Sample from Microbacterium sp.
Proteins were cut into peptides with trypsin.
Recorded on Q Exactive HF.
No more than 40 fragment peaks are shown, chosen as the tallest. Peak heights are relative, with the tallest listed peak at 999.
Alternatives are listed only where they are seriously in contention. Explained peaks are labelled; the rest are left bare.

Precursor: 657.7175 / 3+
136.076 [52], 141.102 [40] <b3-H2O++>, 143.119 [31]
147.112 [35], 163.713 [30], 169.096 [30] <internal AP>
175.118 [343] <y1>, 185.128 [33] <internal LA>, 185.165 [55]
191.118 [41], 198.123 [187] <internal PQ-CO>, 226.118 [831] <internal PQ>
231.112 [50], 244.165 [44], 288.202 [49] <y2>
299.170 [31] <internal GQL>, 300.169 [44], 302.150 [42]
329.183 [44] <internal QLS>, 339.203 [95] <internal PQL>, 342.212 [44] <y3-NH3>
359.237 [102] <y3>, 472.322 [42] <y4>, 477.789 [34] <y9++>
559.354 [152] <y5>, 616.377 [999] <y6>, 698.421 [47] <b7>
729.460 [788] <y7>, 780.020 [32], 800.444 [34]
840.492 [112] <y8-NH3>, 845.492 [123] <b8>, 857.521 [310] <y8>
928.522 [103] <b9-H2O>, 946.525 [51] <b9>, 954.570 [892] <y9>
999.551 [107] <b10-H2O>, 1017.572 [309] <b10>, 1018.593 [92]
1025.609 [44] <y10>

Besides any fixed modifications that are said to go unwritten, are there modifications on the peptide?
Negative.

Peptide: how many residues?
The peptide has 19 residues.

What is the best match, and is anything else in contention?
LKGQLSAFTAPQLGSLAIR (confidence 99%)

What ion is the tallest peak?
The identity of the m/z 616.377 peak is y6: the last 6 residues (GSLAIR), charge 1+.